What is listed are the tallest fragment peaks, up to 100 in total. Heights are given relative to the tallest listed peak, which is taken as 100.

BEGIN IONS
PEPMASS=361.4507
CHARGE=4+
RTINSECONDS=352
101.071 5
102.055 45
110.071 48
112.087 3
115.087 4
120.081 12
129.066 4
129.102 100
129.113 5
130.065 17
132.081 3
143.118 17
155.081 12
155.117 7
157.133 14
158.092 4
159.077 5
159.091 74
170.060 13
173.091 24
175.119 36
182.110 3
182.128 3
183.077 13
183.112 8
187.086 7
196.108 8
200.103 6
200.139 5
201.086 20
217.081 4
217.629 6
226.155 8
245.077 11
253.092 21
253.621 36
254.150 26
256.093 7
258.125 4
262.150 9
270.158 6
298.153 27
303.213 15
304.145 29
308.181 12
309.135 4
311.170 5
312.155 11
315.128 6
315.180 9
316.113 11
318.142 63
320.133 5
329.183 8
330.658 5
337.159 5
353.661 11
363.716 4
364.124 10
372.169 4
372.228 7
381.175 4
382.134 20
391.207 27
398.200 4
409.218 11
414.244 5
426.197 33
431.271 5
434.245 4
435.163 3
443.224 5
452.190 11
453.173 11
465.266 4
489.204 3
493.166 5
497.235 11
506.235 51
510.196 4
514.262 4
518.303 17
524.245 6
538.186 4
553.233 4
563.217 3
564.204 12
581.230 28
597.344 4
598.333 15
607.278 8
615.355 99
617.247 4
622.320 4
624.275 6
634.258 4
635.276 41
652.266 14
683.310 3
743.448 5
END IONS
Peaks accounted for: y5 = 615.355 | Imm-W = 159.091 | Imm-E = 102.055 | y1 = 175.119 | b4-NH3 = 426.197 | y4 = 518.303 | y2 = 303.213 | y5-NH3 = 598.333 | y5^2 = 308.181 | b3-NH3 = 312.155 | b5-NH3 = 497.235 | b2-NH3 = 183.112 | b3 = 329.183 | y6^2 = 372.228 | int. AEN = 315.128 | b2 = 200.139 | y3-NH3 = 414.244 | Imm-Q = 101.071 | y6 = 743.448 | b3-H2O = 311.170 | b4 = 443.224 | Imm-R = 129.113 | y3 = 431.271 | y6-NH3^2 = 363.716 | y1-NH3 = 158.092 | y5-H2O = 597.344 | int. NAW = 372.169 | y7^2 = 465.266 | b5 = 514.262 | Imm-R-NH3 = 112.087 | b6-NH3 = 683.310 | b2-H2O = 182.128
Call: KAENAWKPSQKR 99%
PTMs: none
Formula: C63H103N21O18
Calculated monoisotopic mass: 1441.7790 Da
Error: -3.7 ppm
Intensity explained: 33%
Bond coverage: 10 of 11
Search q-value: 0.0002
Protein match: Eukaryotic translation initiation factor 4 gamma 3 (Eif4g3, Q80XI3)

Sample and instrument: The sample was prepared from Mus musculus. The study asks what the late chromatoid body does in elongating mouse spermatids, by identifying proteins that interact with its marker kinase TSSK2. TSSK2 complexes were immunoprecipitated from adult mouse testis lysate in two replicates and compared with a control mouse IgG immunoprecipitation by LC-MS/MS. Proteins were proteolysed with trypsin. The fragmentation method was HCD, and the measurements were made on Q Exactive HF.